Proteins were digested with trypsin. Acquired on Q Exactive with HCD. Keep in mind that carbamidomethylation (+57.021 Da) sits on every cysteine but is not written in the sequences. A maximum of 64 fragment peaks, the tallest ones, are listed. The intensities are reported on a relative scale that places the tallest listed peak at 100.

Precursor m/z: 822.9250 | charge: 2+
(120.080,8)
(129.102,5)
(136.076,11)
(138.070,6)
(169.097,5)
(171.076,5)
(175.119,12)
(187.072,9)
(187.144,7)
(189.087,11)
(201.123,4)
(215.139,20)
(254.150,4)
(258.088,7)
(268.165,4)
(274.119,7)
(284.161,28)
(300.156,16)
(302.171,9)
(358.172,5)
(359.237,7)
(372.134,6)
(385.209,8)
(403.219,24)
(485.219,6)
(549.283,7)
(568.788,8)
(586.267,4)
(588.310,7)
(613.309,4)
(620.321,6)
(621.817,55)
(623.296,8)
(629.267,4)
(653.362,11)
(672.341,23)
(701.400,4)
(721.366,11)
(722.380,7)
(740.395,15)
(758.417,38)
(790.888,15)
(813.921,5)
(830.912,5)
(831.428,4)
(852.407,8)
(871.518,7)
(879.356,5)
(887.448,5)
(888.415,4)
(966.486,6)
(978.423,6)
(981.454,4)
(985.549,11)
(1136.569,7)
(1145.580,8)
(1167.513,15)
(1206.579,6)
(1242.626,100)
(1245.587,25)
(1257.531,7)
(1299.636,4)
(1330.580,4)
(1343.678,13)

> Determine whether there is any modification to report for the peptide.
No modification to report.

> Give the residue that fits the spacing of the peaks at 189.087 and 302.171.
The residue matching the gap of 113.084 is leucine or isoleucine (L/I), residue mass 113.084.

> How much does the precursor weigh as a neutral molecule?
Neutral mass: 1643.835 Da; formula: (m/z − 1.00728) × 2.

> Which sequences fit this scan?
STITPCNIGLNDLAR [0.99]

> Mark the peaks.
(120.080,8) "?"
(129.102,5) "?"
(136.076,11) "?"
(138.070,6) "?"
(169.097,5) "?"
(171.076,5) "b2-H2O"
(175.119,12) "y1"
(187.072,9) "?"
(187.144,7) "internal-TI-CO"
(189.087,11) "b2"
(201.123,4) "?"
(215.139,20) "internal-TI"
(254.150,4) "?"
(258.088,7) "?"
(268.165,4) "?"
(274.119,7) "?"
(284.161,28) "b3-H2O"
(300.156,16) "internal-DLA"
(302.171,9) "b3"
(358.172,5) "?"
(359.237,7) "y3"
(372.134,6) "internal-PCN"
(385.209,8) "b4-H2O"
(403.219,24) "b4"
(485.219,6) "internal-PCNI"
(549.283,7) "?"
(568.788,8) "?"
(586.267,4) "?"
(588.310,7) "y5"
(613.309,4) "y11-NH3^2"
(620.321,6) "?"
(621.817,55) "y11^2"
(623.296,8) "?"
(629.267,4) "?"
(653.362,11) "?"
(672.341,23) "y12^2"
(701.400,4) "y6"
(721.366,11) "?"
(722.380,7) "?"
(740.395,15) "?"
(758.417,38) "y7"
(790.888,15) "?"
(813.921,5) "prec-H2O^2"
(830.912,5) "?"
(831.428,4) "?"
(852.407,8) "?"
(871.518,7) "?"
(879.356,5) "?"
(887.448,5) "?"
(888.415,4) "?"
(966.486,6) "?"
(978.423,6) "?"
(981.454,4) "?"
(985.549,11) "y9"
(1136.569,7) "?"
(1145.580,8) "y10"
(1167.513,15) "?"
(1206.579,6) "?"
(1242.626,100) "y11"
(1245.587,25) "?"
(1257.531,7) "?"
(1299.636,4) "?"
(1330.580,4) "?"
(1343.678,13) "y12"

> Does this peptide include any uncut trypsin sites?
Count: 0.